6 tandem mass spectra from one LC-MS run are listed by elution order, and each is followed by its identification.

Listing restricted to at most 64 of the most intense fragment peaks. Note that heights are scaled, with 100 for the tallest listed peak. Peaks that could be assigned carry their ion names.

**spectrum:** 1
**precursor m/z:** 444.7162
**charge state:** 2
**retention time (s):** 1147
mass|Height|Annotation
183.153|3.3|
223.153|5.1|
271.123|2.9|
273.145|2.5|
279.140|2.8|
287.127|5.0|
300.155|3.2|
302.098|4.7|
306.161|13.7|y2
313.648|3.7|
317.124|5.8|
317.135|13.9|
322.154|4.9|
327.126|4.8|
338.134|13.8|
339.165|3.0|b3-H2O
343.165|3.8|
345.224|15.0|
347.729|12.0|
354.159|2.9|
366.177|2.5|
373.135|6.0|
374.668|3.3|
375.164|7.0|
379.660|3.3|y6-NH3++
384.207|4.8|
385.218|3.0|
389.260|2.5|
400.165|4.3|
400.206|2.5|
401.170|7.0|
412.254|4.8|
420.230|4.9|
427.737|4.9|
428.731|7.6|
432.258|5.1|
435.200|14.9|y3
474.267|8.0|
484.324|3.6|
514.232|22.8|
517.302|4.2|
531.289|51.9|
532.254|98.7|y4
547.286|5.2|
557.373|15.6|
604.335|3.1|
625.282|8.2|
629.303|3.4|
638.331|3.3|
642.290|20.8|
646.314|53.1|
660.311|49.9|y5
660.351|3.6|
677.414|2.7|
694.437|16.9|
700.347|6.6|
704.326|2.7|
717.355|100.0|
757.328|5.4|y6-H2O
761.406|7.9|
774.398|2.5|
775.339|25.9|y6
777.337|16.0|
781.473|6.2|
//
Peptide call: LDQPEMR (prob. 99%)
Looks chimeric with: GIADGEVAR [z=2] - y3 345.224, y4 474.267, y5 531.289, y6 646.314, y7 717.355

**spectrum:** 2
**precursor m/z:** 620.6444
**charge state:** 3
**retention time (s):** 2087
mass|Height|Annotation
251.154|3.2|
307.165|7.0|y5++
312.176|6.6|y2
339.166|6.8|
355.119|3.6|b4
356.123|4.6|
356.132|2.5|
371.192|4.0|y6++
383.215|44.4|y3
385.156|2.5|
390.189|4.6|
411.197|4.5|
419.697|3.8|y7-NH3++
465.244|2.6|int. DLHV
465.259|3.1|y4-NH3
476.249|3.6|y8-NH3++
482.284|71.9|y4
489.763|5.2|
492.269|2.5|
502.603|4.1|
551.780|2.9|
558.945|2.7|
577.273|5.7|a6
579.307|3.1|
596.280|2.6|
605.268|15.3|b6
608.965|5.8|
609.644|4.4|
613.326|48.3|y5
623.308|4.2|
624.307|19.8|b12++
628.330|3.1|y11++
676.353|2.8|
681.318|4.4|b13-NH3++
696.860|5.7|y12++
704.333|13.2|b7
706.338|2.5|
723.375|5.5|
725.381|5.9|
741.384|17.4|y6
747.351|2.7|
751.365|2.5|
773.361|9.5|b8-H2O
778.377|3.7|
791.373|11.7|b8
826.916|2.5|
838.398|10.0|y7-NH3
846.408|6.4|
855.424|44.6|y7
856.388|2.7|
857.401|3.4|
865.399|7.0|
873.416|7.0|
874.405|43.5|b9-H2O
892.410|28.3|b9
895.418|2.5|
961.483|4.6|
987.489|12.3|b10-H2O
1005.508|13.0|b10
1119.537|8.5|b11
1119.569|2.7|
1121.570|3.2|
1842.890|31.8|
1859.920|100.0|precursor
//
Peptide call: [Gln->pyro-Glu]-QGADLHVSTINQMVAHR (prob. 99%)

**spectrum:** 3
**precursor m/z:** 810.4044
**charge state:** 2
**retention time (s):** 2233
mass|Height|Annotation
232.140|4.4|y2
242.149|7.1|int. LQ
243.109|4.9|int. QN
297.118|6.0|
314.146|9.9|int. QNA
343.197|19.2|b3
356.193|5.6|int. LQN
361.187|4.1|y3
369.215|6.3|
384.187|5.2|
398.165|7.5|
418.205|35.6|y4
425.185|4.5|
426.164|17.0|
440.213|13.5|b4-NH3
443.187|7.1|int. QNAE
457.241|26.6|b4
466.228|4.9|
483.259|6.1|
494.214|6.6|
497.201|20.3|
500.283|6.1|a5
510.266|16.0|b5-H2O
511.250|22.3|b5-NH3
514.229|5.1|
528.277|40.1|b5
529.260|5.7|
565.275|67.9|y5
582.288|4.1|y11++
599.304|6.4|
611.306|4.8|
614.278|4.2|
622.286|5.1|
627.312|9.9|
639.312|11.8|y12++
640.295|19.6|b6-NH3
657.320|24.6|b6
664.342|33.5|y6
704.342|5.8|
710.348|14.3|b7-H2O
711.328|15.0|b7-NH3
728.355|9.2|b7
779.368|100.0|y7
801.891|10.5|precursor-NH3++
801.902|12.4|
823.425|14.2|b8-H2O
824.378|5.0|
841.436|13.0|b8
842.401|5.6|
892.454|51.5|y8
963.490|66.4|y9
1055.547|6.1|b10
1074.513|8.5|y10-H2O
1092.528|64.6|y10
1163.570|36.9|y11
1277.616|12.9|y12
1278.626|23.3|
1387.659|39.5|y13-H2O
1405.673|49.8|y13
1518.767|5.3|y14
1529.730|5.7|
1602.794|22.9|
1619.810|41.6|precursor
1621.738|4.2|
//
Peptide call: TLQNAEAIDVFGEGR (prob. 99%)

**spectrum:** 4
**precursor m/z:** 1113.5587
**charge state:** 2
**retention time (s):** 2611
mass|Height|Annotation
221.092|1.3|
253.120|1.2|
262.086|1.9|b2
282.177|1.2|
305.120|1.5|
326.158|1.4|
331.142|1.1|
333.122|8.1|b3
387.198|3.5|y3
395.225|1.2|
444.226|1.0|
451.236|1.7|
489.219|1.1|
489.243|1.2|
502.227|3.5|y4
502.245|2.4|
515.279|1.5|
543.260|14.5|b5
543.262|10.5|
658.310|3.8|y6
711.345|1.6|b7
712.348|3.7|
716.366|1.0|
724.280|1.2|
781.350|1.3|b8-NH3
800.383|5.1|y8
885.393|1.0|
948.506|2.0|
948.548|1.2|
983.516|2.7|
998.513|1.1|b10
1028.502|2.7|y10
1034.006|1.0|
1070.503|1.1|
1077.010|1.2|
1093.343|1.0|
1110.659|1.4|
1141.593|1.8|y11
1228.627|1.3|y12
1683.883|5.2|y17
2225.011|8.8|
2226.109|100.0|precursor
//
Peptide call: M[Oxidation]NAPIPASSLSILDAAGVDPDR (prob. 99%)

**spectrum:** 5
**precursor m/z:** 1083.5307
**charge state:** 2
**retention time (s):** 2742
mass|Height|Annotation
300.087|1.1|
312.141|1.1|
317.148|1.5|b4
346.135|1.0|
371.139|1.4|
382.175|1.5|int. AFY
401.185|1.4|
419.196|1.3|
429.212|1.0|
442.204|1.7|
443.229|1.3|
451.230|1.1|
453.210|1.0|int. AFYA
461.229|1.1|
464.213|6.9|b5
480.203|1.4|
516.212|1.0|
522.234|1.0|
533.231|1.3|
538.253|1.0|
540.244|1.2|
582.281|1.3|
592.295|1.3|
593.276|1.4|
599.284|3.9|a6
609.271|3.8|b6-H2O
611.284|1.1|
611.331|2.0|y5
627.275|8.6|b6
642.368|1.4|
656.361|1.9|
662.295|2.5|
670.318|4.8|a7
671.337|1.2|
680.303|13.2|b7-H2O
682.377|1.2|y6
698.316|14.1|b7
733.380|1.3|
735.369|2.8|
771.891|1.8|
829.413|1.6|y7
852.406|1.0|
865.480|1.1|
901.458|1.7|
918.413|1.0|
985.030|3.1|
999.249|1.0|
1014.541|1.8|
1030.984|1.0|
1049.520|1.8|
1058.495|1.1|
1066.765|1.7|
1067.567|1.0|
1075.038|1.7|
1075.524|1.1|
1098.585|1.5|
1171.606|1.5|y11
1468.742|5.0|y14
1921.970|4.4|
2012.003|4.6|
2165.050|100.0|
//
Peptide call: TGSAFYAPAESAIAM[Oxidation]ATSYLK (prob. 90%)

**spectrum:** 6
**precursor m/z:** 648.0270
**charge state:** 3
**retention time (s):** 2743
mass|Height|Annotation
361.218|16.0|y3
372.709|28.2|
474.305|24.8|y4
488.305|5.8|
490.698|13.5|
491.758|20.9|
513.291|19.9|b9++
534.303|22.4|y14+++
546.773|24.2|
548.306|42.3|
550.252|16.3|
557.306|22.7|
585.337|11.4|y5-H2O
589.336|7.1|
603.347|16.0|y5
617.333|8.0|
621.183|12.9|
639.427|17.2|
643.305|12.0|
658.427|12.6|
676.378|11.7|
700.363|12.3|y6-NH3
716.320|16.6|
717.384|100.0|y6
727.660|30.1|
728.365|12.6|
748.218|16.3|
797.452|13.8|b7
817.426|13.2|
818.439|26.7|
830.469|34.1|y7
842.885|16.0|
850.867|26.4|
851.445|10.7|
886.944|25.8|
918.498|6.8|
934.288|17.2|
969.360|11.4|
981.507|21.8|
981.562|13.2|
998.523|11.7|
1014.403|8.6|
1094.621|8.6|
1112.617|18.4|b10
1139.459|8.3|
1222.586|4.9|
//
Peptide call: MPLKDVIDLSINEIVSR (prob. 90%)

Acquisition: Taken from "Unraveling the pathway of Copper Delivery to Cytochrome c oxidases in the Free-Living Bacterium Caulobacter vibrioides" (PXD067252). organism=Caulobacter vibrioides NA1000. The sample: strain: NA1000; material: whole cells. Protease: trypsin. Spectra were acquired on timsTOF Pro.